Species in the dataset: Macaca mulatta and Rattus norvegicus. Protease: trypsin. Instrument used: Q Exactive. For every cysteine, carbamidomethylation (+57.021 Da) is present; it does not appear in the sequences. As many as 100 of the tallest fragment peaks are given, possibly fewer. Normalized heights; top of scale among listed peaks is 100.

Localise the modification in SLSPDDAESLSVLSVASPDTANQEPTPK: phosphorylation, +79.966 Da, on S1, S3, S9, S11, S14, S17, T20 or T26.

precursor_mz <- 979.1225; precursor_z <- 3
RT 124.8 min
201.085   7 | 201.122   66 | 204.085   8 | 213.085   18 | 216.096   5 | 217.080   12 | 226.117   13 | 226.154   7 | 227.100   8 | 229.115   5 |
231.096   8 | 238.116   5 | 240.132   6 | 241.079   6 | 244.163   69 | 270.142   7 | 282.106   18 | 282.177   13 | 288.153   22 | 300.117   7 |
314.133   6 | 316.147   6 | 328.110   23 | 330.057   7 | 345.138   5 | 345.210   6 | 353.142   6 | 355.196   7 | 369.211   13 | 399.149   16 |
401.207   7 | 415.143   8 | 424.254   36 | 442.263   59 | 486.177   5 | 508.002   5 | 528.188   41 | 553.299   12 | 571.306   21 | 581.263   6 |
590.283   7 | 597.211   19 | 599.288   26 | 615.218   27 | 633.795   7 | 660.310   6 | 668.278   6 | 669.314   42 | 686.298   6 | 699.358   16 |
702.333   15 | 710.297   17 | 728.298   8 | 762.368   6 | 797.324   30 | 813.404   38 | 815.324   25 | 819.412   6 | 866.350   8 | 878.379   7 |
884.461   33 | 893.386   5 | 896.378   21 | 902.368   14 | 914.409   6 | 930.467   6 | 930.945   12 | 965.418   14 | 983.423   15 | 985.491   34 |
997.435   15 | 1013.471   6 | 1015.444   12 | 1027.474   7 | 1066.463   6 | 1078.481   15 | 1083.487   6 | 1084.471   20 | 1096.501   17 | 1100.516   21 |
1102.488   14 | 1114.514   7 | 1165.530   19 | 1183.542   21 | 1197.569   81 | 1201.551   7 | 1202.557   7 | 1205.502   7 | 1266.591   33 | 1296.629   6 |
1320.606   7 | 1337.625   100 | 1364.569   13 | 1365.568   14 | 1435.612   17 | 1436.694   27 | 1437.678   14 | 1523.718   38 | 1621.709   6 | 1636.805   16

The site is S17, and the peptide is written SLSPDDAESLSVLSVAS(+79.97)PDTANQEPTPK. Fits S17, not S14: y12 at 1364.569 and y13 at 1435.612. Compatible with y11^2 at 599.288, y9 at 985.491 and y11 at 1197.569: S17. Not compatible: T20. ion(s): b11 at 1102.488, y12 at 1364.569 and y13 at 1435.612 | fits: S17 | does not fit: S11.

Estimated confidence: 99%
Annotation: 244.16 is y2; 345.21 is y3; 442.26 is y4; 571.31 is y5; 699.36 is y6; 813.40 is y7; 985.49 is y9; 1100.52 is y10; 1197.57 is y11; 599.29 is y11^2; 1364.57 is y12; 1435.61 is y13; 1621.71 is y15; 201.12 is b2; 288.15 is b3; 686.30 is b7; 815.32 is b8; 902.37 is b9; 1015.44 is b10; 1102.49 is b11; 1201.55 is b12; 226.15 is y2-18; 424.25 is y4-18; 553.30 is y5-18; 1083.49 is y10-17; 590.28 is y11-18^2; 1266.59 is y12-98; 633.80 is y12-98^2; 1337.63 is y13-98; 669.31 is y13-98^2; 1436.69 is y14-98; 1523.72 is y15-98; 762.37 is y15-98^2; 1636.81 is y16-98; 270.14 is b3-18; 668.28 is b7-18; 797.32 is b8-18; 997.44 is b10-18; 1084.47 is b11-18; 1183.54 is b12-18; 1296.63 is b13-18; 201.09 is int. AE; 213.09 is int. PD; 217.08 is int. ES; 227.10 is int. EP; 282.11 is int. SPD-18; 300.12 is int. SPD; 314.13 is int. PDT; 328.11 is int. PDD; 399.15 is int. PDDA; 415.14 is int. SPDD; 528.19 is int. PDDAE; 615.22 is int. PDDAES; 1202.56 is b12 M+1; 1365.57 is y12 M+1